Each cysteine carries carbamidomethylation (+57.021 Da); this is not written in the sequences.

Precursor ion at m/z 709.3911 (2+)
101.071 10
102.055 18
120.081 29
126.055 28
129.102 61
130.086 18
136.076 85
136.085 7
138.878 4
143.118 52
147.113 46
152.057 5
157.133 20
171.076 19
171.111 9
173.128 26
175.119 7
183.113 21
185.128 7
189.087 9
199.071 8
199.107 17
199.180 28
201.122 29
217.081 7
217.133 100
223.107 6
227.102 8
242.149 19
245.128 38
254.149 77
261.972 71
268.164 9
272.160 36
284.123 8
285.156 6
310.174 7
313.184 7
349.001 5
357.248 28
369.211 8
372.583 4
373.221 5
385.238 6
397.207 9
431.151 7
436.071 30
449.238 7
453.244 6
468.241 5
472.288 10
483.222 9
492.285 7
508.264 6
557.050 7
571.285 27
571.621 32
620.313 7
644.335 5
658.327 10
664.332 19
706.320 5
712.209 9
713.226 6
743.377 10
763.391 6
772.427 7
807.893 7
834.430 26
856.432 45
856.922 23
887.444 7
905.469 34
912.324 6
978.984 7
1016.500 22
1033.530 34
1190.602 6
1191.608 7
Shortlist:
  ISAIQAAVGDLMTK: 99%
Calculated mass: 1416.7647 Da
Bonds covered: 9 of 13
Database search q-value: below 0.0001
Residues whose order the peaks leave open: I1-S2, G9-D10, L11-T13
Peaks accounted for: 147.113 [y1+ +K], 492.285 [y4+ +LMT], 664.332 [y6+ +GD], 763.391 [y7+ +V], 834.430 [y8+ +A], 905.469 [y9+ +A], 453.244 [y9++], 1033.530 [y10+ +Q], 201.122 [b2+ +IS], 272.160 [b3+ +A], 385.238 [b4+ +I], 129.102 [y1-H2O+], 130.086 [y1-NH3+], 1016.500 [y10-NH3+], 508.264 [y10-H2O++], 644.335 [y13-NH3++], 183.113 [b2-H2O+], 254.149 [b3-H2O+], 173.128 [a2+], 357.248 [a4+], 242.149 [int(AAV)], 313.184 [int(AIQ)], 101.071 [imm. Q]
Probably mixed in: AVPFPEGLAEDIDKGDVTPR [z=3] - 171.111 [b2+], 175.119 [y1+], 268.164 [b3+], 373.221 [y3+], 472.288 [y4+], 772.427 [y7+]

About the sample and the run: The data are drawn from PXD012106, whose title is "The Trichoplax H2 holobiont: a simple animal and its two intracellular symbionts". Sample organism: Trichoplax sp. H2. Sample conditions: material: whole animals. Digested with trypsin. Mass spectrometer: Q Exactive. Fragmentation method: HCD.